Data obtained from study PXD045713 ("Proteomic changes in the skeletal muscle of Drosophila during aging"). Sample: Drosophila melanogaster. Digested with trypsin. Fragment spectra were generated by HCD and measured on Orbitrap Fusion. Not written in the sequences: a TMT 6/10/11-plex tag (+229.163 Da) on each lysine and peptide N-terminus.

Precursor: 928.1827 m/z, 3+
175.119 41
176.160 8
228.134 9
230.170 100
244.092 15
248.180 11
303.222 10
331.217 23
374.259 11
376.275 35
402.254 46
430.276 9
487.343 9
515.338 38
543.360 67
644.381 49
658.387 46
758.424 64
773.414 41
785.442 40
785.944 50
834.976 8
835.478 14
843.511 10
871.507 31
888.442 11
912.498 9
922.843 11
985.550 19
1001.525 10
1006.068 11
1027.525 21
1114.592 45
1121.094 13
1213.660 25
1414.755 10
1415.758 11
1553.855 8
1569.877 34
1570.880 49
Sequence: TAIENLNEVPNKLDDDIAALR
Confidence: 99%
Molecular formula: C115[13C]8H206N30[15N]2O40
Calculated monoisotopic mass: 2781.5278 Da
Mass error: -0.6 ppm
Share of listed intensity explained: 87%
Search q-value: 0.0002
Precursor neutral mass: 2781.526 Da
Residues whose order the peaks leave open: P10-K12, A18-L20
Peak identities: 175.119 [y_1] | 228.134 [int. NL] | 230.170 [tag ion] | 244.092 [int. EN] | 303.222 [a_1] | 331.217 [b_1] | 374.259 [a_2] | 402.254 [b_2] | 430.276 [y_4] | 487.343 [a_3] | 515.338 [b_3] | 543.360 [y_5] | 644.381 [b_4] | 658.387 [y_6] | 758.424 [b_5] | 773.414 [y_7] | 785.442 [y_12++] | 785.944 [y_12++ isotope] | 834.976 [y_13++] | 835.478 [y_13++ isotope] | 843.511 [a_6] | 871.507 [b_6] | 888.442 [y_8] | 912.498 [int. PNKLDD] | 985.550 [b_7] | 1001.525 [y_9] | 1114.592 [b_8] | 1213.660 [b_9] | 1569.877 [y_12] | 1570.880 [y_12 isotope]